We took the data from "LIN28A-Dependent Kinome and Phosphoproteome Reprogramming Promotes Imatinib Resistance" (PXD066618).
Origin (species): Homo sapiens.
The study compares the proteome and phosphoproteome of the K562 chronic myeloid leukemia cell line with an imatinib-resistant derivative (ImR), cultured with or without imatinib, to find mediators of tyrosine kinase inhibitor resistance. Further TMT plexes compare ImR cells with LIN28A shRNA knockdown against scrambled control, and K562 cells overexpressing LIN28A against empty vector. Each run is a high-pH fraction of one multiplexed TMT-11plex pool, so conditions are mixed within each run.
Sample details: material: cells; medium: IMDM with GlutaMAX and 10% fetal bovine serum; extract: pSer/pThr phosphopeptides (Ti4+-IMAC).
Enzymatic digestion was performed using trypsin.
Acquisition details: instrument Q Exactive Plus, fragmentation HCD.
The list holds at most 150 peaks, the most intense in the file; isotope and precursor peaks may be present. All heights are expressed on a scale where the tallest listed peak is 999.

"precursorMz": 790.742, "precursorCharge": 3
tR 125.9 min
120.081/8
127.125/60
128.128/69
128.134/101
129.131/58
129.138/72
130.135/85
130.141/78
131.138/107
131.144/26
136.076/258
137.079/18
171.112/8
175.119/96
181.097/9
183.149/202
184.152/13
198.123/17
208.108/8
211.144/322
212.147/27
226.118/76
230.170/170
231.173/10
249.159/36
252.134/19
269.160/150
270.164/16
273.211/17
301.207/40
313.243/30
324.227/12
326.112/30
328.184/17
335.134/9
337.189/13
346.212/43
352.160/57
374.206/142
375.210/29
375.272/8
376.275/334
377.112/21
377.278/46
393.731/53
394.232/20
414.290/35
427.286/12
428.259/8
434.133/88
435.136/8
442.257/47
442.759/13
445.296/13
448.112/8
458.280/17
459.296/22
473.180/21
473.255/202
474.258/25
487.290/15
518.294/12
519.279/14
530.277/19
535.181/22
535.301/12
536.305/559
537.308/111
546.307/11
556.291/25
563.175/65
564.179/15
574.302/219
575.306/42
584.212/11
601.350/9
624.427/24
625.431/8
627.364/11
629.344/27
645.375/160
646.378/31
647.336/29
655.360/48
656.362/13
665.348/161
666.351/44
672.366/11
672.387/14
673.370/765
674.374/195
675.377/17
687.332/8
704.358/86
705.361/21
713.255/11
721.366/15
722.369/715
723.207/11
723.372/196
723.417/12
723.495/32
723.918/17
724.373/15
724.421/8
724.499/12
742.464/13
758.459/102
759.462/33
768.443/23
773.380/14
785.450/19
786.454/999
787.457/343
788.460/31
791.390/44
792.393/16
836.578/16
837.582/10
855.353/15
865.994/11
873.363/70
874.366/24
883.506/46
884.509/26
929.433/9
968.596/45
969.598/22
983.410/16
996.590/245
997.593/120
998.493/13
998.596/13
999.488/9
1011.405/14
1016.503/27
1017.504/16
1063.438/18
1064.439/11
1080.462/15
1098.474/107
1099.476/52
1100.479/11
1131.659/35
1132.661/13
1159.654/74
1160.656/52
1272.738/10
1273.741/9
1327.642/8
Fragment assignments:
- 786.45: b6
- 673.37: b5
- 722.37: y4
- 536.31: y2
- 787.46: b6 13C
- 376.28: y1
- 211.14: int(IP)
- 136.08: imm. Y
- 996.59: b8
- 574.30: b4
- 473.26: b3
- 183.15: int(IP-CO)
- 723.37: y4 13C
- 674.37: b5 13C
- 230.17: cleaved tag
- 665.35: y3
- 645.38: a5
- 374.21: int(PLY)
- 997.59: b8 13C
- 537.31: y2 13C
- 1098.47: y7
- 131.14: tag reporter
- 758.46: a6
- 128.13: tag reporter
- 434.13: int(PQC[Trioxidation]G)
- 704.36: y4-H2O
- 130.14: tag reporter
- 130.14: tag reporter
- 226.12: int(PQ)
- 1159.65: b9
- 129.14: tag reporter
- 873.36: y5
- 128.13: tag reporter
- 563.18: int(PQC[Trioxidation]GE)
- 127.13: tag reporter
- 129.13: tag reporter
- 1160.66: b9 13C
- 1099.48: y7 13C
- 655.36: b5-H2O
- 883.51: b7
- 377.28: y1 13C
- 968.60: a8
- 666.35: y3 13C
- 575.31: b4 13C
- 301.21: b1
- 1131.66: a9
- 759.46: a6 13C
- 788.46: b6 13C2
- 646.38: a5 13C
- 647.34: y3-H2O
- 375.21: int(PLY) 13C
- 212.15: int(IP) 13C
- 884.51: b7 13C
- 131.14: tag reporter
- 474.26: b3 13C
- 556.29: b4-H2O
- 874.37: y5 13C
- 768.44: b6-H2O
- 969.60: a8 13C
- 377.11: int(PQC[Trioxidation])
- 705.36: y4-H2O 13C
- 137.08: imm. Y 13C
- 198.12: int(PQ-CO)
- 273.21: a1
- 675.38: b5 13C2
- 983.41: y6-H2O
- 855.35: y5-H2O
- 1080.46: y7-H2O
- 564.18: int(PQC[Trioxidation]GE) 13C
- 487.29: int(IPLY)
- 519.28: y2-NH3
- 998.60: b8 13C2
- 184.15: int(IP-CO) 13C
- 1132.66: a9 13C
- 656.36: b5-H2O 13C
- 324.23: int(IPL)
- 518.29: y2-H2O
- 546.31: a4
- 723.21: int(PQC[Trioxidation]GEC[Carbamidomethyl])
- 1100.48: y7 13C2
- 231.17: cleaved tag 13C
- 1272.74: b10
- 1273.74: b10 13C
- 435.14: int(PQC[Trioxidation]G) 13C
Candidates:
- [TMT6plex]-AGDTVIPLYIPQC[Trioxidation]GEC[Carbamidomethyl]K[TMT6plex] (highly likely)
PTMs: a TMT 6/10/11-plex tag on the N-terminus, trioxidation on C13, carbamidomethylation on C16 and a TMT 6/10/11-plex tag on K17
Calculated mass: 2369.2013 Da
Share of listed intensity explained: 86%
Bonds covered: 14 of 16
Species: Homo sapiens
Measured neutral mass: 2369.204 Da